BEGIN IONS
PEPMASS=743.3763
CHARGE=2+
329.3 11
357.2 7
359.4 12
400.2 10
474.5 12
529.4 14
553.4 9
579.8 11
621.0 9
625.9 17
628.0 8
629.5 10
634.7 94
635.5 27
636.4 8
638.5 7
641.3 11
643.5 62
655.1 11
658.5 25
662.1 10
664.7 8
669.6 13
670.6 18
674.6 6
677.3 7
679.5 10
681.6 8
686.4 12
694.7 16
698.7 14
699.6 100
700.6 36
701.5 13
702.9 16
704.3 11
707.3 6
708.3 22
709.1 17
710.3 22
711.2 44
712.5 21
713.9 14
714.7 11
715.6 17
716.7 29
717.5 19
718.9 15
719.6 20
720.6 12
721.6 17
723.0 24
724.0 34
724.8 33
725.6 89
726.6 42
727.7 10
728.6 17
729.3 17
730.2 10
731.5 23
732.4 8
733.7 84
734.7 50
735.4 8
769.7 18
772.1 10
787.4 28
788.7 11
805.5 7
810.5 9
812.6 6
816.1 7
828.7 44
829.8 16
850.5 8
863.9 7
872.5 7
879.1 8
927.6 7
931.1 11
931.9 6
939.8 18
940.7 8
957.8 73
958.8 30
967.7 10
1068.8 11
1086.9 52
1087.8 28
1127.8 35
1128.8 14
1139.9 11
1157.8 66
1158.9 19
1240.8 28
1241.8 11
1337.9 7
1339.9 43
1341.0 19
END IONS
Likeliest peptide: AEQAEEEPKDIVK 99%
Modified residues: none
Chemical formula: C63H104N16O25
Cleavages seen: 11 of 12
Precursor neutral mass: 1484.738 Da
Termini: one end was not made by the enzyme
Ion assignments: 699.6: y6, 957.8: y8, 1157.8: y10, 643.5: y11²⁺, 1086.9: y9, 828.7: y7, 1339.9: b12, 700.6: y6 iso1, 1127.8: b10, 958.8: y8 iso1, 1240.8: b11, 1087.8: y9 iso1, 658.5: b6, 708.3: y12²⁺, 1158.9: y10 iso1, 1341.0: b12 iso1, 829.8: y7 iso1, 1128.8: b10 iso1, 529.4: b5, 359.4: y3, 474.5: y4, 329.3: b3, 1241.8: b11 iso1, 1139.9: y10-H2O, 1068.8: y9-H2O, 579.8: y10²⁺

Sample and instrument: The biological material was derived from Selaginella moellendorffii. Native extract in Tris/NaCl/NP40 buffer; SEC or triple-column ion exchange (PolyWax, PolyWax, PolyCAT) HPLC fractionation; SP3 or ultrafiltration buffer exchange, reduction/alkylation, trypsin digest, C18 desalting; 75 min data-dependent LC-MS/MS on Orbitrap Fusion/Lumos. Recorded for this sample: run type: fraction series; material: green tissue; extract: native protein extract, size exclusion chromatography; fraction: SEC fraction 04. Proteolytic enzyme: trypsin. For these measurements the instrument was Orbitrap Fusion Lumos. MS2 resolution: low (0.5 m/z tolerance).